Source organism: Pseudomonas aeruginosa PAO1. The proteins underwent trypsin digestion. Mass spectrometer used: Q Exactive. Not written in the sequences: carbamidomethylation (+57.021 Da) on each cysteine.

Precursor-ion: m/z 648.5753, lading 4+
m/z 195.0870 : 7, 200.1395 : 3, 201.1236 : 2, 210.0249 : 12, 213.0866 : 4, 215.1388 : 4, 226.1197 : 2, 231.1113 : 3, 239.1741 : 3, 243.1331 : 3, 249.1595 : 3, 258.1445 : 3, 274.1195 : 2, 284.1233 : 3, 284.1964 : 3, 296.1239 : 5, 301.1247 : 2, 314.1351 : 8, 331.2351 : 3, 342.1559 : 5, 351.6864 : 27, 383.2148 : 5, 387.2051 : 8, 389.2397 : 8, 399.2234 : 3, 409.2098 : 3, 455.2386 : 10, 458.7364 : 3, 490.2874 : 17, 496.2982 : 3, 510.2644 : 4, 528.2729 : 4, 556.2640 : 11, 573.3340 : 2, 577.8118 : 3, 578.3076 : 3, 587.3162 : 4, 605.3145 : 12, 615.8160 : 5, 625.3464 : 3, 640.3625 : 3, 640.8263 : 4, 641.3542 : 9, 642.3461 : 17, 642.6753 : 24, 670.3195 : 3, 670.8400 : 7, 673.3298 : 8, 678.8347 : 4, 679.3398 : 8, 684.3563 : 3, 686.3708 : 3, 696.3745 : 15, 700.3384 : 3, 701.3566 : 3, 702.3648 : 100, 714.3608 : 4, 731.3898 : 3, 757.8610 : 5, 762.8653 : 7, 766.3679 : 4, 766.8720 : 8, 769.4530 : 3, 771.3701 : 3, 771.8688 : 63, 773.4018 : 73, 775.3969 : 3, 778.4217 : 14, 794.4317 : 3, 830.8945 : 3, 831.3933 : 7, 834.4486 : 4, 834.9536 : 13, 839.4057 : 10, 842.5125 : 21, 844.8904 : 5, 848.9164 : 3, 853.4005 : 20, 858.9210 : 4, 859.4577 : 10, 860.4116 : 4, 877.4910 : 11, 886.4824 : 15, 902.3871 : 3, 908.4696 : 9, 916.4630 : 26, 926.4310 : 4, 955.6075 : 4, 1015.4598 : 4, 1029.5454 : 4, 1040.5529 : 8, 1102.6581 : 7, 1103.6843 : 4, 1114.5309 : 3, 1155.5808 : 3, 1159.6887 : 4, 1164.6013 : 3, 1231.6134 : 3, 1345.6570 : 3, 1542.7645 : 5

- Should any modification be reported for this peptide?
  No, there is none to report.

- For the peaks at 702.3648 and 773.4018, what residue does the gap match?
  The interval measures 71.0370 and matches alanine (A), residue mass 71.0371.

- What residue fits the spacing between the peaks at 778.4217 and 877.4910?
  The spacing of 99.0693 matches valine (V), whose residue mass is 99.0684.

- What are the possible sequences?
  ADNKVLHVYNWSDYIAPDTLEK (99%)

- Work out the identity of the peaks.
  internal-PD 213.09; internal-TL 215.14; internal-LE 243.13; y2-H2O 258.14; internal-WS 274.12; internal-APD 284.12; internal-PDT-H2O 296.12; internal-PDT 314.14; y6++ 351.69; y7++ 387.21; y3 389.24; y4 490.29; b5-H2O 510.26; b5 528.27; internal-PDTLE 556.26; y5 605.31; b6 641.35; b11++ 670.84; y6-H2O 684.36; y6 702.36; b12++ 714.36; b13-H2O++ 762.87; b13++ 771.87; y7 773.40; b7 778.42; b14-NH3++ 844.89; b14++ 853.40; b8 877.49; y8 886.48; b9 1040.55